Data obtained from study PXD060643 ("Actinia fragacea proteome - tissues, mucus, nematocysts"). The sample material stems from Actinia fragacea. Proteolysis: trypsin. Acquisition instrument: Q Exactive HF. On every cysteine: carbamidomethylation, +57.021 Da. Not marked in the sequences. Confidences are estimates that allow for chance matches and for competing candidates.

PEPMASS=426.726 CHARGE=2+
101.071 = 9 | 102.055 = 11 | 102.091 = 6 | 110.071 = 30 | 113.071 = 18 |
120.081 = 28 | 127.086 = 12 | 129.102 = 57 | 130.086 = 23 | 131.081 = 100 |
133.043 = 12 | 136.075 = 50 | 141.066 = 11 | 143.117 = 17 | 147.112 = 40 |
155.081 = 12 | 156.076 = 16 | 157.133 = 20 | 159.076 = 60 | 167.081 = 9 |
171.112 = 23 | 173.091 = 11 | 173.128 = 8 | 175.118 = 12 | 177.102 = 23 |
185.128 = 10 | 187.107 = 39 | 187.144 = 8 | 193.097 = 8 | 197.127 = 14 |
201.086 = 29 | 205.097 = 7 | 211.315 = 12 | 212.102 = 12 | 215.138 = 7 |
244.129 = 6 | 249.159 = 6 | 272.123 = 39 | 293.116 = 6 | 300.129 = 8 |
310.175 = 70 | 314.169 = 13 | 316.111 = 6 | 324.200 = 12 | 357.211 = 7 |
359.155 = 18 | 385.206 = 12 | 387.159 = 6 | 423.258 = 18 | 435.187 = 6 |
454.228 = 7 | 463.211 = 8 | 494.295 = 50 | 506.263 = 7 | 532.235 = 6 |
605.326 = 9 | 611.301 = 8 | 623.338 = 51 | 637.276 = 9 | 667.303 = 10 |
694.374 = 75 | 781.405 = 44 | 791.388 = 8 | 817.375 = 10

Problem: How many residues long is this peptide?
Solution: Residues: 8.

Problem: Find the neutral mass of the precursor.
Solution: From (m/z − 1.00728) × 2 we get 851.437 Da.

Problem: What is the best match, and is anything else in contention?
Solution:
  ASAEALYK, 0.99

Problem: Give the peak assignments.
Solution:
- 147.11: y1
- 310.18: y2
- 423.26: y3
- 494.30: y4
- 623.34: y5
- 694.37: y6
- 781.41: y7
- 159.08: b2
- 359.16: b4
- 129.10: y1-H2O
- 130.09: y1-NH3
- 605.33: y5-H2O
- 141.07: b2-H2O
- 212.10: b3-H2O
- 131.08: a2
- 157.13: AL-CO internal
- 173.09: AE-CO internal
- 185.13: AL internal
- 201.09: AE internal
- 272.12: AEA internal
- 314.17: EAL internal
- 385.21: AEAL internal
- 102.06: imm(E)
- 136.08: imm(Y)

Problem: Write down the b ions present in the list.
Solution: b2 and b4.

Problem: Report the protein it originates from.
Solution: Annexin (LOC116292804, A0A6P8HTJ7, Actinia tenebrosa), residues 339 to 346.

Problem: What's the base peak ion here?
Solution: At m/z 131.081: a2, corresponding to the first 2 residues (AS), charge 1+, minus CO.

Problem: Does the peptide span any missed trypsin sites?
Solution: None.